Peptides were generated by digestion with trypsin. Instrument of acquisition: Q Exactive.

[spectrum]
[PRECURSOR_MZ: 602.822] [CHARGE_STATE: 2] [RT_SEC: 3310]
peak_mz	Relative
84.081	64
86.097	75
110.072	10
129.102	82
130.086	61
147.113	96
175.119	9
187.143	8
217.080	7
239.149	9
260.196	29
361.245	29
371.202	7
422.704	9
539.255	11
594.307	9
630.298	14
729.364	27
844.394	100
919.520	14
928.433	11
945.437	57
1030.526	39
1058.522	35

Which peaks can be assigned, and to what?
147.11 is y1 | 260.20 is y2 | 361.25 is y3 | 371.20 is b3 | 630.30 is b5 | 729.36 is b6 | 844.39 is b7 | 422.70 is b7++ | 945.44 is b8 | 1058.52 is b9 | 129.10 is y1-H2O | 130.09 is y1-NH3 | 239.15 is b2-NH3 | 928.43 is b8-NH3 | 1030.53 is a9 | 594.31 is precursor-NH3++ | 217.08 is DT internal | 84.08 is immonium K-NH3 | 86.10 is immonium L/I

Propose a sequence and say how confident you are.
VRDQMVDTLK
Confidence in the match: 0.99

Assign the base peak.
Assignment for m/z 844.394: b7, i.e. the first 7 residues (VRDQMVD), charge 1+.

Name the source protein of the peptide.
1-acyl-sn-glycerol-3-phosphate acyltransferase (SLC1, P33333), residues 234 to 243.